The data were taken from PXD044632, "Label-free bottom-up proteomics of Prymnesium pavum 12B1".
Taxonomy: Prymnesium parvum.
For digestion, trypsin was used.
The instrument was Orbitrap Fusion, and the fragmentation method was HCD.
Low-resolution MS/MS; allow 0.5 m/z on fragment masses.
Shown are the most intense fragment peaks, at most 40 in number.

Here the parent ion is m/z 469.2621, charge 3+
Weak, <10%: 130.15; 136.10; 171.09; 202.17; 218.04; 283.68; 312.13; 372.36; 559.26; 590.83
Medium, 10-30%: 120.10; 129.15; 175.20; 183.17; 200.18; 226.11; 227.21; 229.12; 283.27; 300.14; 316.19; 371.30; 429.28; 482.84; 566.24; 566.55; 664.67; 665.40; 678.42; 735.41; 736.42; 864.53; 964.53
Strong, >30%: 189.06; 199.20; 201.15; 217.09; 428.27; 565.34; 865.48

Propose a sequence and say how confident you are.
LLSEVEAVHGPVR [99%]

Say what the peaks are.
* 199.20 = a2
* 428.27 = y4
* 565.34 = y5
* 175.20 = y1
* 864.53 = y8
* 227.21 = b2
* 566.24 = y5 13C
* 735.41 = y7
* 371.30 = y3

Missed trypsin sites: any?
Zero missed sites.